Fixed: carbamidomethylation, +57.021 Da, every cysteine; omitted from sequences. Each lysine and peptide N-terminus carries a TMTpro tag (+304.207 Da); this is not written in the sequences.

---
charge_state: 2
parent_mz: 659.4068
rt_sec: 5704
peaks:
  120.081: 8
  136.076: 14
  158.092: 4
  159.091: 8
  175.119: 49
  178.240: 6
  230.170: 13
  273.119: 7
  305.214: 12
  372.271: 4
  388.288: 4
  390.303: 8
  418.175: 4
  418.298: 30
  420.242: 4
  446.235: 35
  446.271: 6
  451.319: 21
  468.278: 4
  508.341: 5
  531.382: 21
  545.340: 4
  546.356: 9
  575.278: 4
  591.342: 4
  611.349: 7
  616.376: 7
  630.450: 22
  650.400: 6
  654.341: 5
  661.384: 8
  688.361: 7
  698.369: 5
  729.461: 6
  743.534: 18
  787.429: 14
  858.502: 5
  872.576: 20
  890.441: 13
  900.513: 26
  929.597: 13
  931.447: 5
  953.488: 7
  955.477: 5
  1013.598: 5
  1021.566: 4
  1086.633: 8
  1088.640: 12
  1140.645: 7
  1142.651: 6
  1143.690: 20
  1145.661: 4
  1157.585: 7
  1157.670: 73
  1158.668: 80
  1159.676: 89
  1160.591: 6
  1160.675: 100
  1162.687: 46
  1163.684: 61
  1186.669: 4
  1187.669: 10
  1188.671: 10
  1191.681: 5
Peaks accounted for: 158.092 y1-NH3, 175.119 y1, 273.119 y2-NH3, 305.214 cleaved tag, 390.303 a1, 418.298 b1, 446.235 y4, 531.382 b2, 575.278 y5, 630.450 b3, 650.400 p-H2O 2+, 688.361 y6, 743.534 b4, 787.429 y7, 872.576 b5, 900.513 y8, 929.597 b6, 1143.690 b8
Best candidate: LIVLEGVDR - 99%
Modified residues: only the fixed ones; Formula: C53[13C]7H105N13[15N]2O17; Monoisotopic mass: 1316.7988 Da; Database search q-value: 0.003; Taxon: Homo sapiens

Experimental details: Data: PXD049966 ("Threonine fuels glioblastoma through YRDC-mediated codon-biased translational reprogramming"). Sample organism: Homo sapiens. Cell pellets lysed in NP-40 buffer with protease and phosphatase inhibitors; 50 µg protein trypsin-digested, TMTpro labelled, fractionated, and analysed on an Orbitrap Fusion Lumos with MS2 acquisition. The sample: strain: GSC456; material: glioblastoma stem cells; health: glioblastoma; fraction: 04. The protease used was trypsin. Instrument: Orbitrap Fusion Lumos (fragmentation by HCD).